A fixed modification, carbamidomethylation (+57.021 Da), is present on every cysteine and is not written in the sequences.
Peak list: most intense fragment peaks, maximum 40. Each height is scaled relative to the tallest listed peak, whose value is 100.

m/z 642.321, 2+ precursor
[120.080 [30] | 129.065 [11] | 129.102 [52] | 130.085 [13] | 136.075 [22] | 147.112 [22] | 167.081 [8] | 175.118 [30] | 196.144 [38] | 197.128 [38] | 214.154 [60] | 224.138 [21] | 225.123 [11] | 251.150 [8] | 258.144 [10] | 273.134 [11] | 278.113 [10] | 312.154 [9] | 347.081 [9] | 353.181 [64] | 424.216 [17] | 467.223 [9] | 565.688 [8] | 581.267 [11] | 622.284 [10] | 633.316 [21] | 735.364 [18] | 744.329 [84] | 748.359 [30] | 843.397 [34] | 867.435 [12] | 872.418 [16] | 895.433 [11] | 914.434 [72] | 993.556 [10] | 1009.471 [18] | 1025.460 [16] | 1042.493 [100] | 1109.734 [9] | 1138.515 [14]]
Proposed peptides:
  QIQAVYNYER	0.99
Calculated monoisotopic mass: 1282.6306 Da
Cleavages seen: 7 of 9
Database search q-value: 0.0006
From protein: RND efflux system, outer membrane lipoprotein, NodT family (Fjoh_4409, A5FBL1)
Residues whose order the peaks leave open: Q1-I2, Y8-E9
Labelled peaks: 136.075: immonium Y | 175.118: y1 | 214.154: a2 | 224.138: b2-H2O | 225.123: b2-NH3 | 278.113: internal-YN | 353.181: b3-NH3 | 424.216: b4-NH3 | 467.223: y3 | 581.267: y4 | 633.316: precursor-H2O++ | 744.329: y5 | 843.397: y6 | 914.434: y7 | 1025.460: y8-NH3 | 1042.493: y8
Probable co-eluting peptide: RDEYALFNEK (2+, m/z 642.81): 147.112: y1 | 748.359: b6 | 895.433: b7 | 1009.471: b8 | 1138.515: b9

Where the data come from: The sample was prepared from Flavobacterium johnsoniae UW101. Experimental condition: strain: UW101; extract: SDS-PAGE gel bands, trypsin digest. Proteolysis: trypsin. The data come from Orbitrap Fusion Lumos.